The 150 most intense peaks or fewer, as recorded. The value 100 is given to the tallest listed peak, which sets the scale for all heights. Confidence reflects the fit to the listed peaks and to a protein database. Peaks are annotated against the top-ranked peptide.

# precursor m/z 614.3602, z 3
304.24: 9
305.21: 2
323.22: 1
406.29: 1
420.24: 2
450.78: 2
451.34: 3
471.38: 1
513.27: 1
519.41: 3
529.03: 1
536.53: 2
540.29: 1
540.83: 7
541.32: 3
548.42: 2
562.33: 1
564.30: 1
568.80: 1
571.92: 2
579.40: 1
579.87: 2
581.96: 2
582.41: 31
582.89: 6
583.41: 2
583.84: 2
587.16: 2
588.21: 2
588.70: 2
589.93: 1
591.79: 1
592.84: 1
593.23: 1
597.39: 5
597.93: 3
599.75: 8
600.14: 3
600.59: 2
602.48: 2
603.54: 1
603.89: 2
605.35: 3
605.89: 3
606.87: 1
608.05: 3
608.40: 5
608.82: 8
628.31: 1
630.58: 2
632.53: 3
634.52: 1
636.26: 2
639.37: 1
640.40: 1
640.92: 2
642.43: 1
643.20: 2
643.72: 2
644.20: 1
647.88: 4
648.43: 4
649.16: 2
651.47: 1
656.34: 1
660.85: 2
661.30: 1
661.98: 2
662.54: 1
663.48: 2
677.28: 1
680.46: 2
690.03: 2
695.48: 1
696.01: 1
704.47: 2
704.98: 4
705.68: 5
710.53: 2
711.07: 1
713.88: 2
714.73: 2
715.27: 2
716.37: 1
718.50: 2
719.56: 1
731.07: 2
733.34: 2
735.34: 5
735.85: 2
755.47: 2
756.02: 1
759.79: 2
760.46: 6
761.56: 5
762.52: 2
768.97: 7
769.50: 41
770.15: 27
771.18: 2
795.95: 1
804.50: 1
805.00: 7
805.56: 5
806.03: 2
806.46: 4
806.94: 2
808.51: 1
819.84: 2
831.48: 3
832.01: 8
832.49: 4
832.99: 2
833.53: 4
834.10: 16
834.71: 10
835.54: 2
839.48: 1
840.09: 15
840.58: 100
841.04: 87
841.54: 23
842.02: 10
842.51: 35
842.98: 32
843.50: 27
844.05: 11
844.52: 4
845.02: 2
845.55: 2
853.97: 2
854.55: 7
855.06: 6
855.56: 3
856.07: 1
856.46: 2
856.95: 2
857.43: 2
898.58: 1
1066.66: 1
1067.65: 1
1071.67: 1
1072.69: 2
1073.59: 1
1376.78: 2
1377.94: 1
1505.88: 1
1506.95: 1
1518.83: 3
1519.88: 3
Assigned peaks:
* 304.24 = y2
* 540.83 = y6^2+
* 605.35 = y7^2+
* 661.98 = y8^2+
* 718.50 = y9^2+
* 519.41 = b2
* 632.53 = b3
* 647.88 = b6^2+
* 704.98 = b7^2+
* 769.50 = b8^2+
* 834.10 = b9^2+
* 1519.88 = b8-H2O
Leading candidate: [+304.2071]-TLIEK[+304.2071]TNEER
Assignment confidence: good, 90%
Elemental formula: C67[13C]14H139N17[15N]4O26 | Calculated monoisotopic mass: 1840.0551 Da | Mass error: +2.0 ppm | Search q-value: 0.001 | Protein match: Clusterin (CLU, A0A5F7ZJ02) | Protein's organism: Macaca mulatta | Neutral mass: 1840.059 Da | Residues the ladder does not order: K5-T6

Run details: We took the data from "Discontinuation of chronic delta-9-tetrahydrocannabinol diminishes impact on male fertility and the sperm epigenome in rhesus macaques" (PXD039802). The sample originates from Macaca mulatta. Sample details: run type: fraction series; material: seminal fluid; mixed conditions: pre-THC, moderate THC, heavy THC and post-discontinuation samples plus pooled reference. enzyme=trypsin. Recorded on Orbitrap Fusion. MS2 resolution: low (0.5 m/z tolerance).